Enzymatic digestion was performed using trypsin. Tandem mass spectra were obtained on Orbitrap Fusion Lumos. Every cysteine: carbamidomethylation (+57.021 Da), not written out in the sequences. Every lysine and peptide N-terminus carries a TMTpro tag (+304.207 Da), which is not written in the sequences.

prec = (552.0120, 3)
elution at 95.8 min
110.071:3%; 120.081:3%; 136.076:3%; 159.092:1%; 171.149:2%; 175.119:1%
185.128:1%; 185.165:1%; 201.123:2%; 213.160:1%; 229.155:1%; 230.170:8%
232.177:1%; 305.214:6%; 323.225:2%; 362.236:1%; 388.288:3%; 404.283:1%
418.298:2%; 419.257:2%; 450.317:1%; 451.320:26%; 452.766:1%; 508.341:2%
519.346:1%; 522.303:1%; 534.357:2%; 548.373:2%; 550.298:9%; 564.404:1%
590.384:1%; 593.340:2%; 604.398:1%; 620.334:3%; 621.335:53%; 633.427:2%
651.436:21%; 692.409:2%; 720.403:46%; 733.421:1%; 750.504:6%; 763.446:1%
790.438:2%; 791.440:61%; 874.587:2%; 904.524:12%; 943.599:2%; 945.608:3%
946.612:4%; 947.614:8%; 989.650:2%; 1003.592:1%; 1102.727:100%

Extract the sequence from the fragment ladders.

The neutral mass calculated from the precursor m/z 552.0120 and charge 3+ is 1653.014 Da.

y series from the C-terminal end, starting value H2O + H+ (19.018):
y1 451.320: +432.302 = K(+304.21)
y3 651.436: +200.116 = maybe L/I + S, or T + V; order not shown
y4 750.504: +99.068 = V
Whole peptide (MH+) minus the last y ion: 903.52 = a gap (residues unknown)

We read the b series from the N-terminus, starting from a proton (1.007):
b1 362.236: +361.229 = G with the terminal +304.21
b2 419.257: +57.021 = G
b3 550.298: +131.041 = M
b4 621.335: +71.037 = A
b5 720.403: +99.068 = V
b6 791.440: +71.037 = A
b7 904.524: +113.084 = L/I
b8 1003.592: +99.068 = V
Remainder from the last b ion to MH+ minus water: 632.42 = a gap (residues unknown)

The steps fix GGMAVALV{200.116}K, where a mass stands for residues that they leave open. Read L as L or I.

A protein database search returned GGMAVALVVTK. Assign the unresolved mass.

- VT: calculated 200.116, observed 200.116
Whole peptide: calculated 1653.014 Da, measured 1653.014.

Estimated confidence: 0.99
Ions assigned: 791.44 b6, 621.34 b4, 720.40 b5, 451.32 y1, 651.44 y3, 904.52 b7, 550.30 b3, 305.21 cleaved tag, 750.50 y4, 692.41 a5, 534.36 y2-H2O, 419.26 b2, 201.12 int. VT, 633.43 y3-H2O, 508.34 y7-H2O++, 593.34 a4, 185.17 int. LV-CO, 763.45 a6, 185.13 int. AL, 362.24 b1, 1003.59 b8, 522.30 a3, 213.16 int. LV